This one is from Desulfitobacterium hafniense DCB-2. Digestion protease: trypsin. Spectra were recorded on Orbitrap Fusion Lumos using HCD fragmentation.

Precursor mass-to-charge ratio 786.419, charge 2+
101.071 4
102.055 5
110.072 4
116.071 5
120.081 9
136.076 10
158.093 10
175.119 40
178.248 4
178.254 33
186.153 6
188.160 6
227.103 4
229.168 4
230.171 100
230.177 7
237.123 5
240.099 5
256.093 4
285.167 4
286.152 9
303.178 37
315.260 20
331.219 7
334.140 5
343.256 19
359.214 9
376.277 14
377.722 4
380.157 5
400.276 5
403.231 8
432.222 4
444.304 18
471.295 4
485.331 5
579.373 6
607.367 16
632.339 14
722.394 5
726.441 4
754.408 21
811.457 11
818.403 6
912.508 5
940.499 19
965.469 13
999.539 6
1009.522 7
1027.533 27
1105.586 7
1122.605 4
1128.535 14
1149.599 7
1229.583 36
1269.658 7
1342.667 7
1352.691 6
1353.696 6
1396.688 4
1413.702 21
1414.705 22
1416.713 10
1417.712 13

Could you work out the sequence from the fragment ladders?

The precursor sits at m/z 786.419 with charge 2+, so the neutral mass is 1570.823 Da.

The y series goes from the C-terminus, and its starting value is water plus a proton (19.018):
y1 175.119: +156.101 = R
y2 303.178: +128.059 = Q
y3 432.222: +129.044 = E
y5 632.339: +200.117 = a mass that would fit L/I + S, or T + V
y? 818.403: +186.064 = a mass that would fit W, or A + D, or E + G
y? 965.469: +147.066 = F
y? 1128.535: +163.066 = Y
y? 1229.583: +101.048 = T
Remainder from the last y ion to MH+: 342.25 = L/I with the terminal +229.16

b fragments, read from the N-terminus, starting with one proton (1.007):
b1 343.256: +342.249 = L/I with the terminal +229.16
b2 444.304: +101.048 = T
b3 607.367: +163.063 = Y
b5 811.457: +204.090 = a mass that would fit F + G
b6 940.499: +129.042 = E
b7 1027.533: +87.034 = S
b9 1269.658: +242.125 = a mass that would fit E + L/I
From the last b ion up to MH+ less water: 284.16 = a mass that would fit Q + R

b 811.457 plus y 818.403 differs from the neutral mass plus two protons by 57.02 = G
b 1027.533 plus y 432.222 differs from the neutral mass plus two protons by 113.08 = L/I

Spectrum assigned to [+229.1629]-ITYFGESIEQR (calc. 1570.819 Da). Telling L from I takes more than these masses.

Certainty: 0.99
Labelled peaks: 175.119 -> y1 +R | 303.178 -> y2 +Q | 432.222 -> y3 +E | 632.339 -> y5 +SI | 818.403 -> y7 +GE | 965.469 -> y8 +F | 1128.535 -> y9 +Y | 1229.583 -> y10 +T | 343.256 -> b1 +[+229.1629]-I | 444.304 -> b2 +T | 607.367 -> b3 +Y | 811.457 -> b5 +FG | 940.499 -> b6 +E | 1027.533 -> b7 +S | 1269.658 -> b9 +IE | 158.093 -> y1-17 | 285.167 -> y2-18 | 286.152 -> y2-17 | 1009.522 -> b7-18 | 1122.605 -> b8-18 | 315.260 -> a1 | 579.373 -> a3 | 912.508 -> a6 | 999.539 -> a7 | 334.140 -> internal FGE | 101.071 -> immonium Q | 102.055 -> immonium E | 120.081 -> immonium F | 136.076 -> immonium Y | 230.171 -> tag ion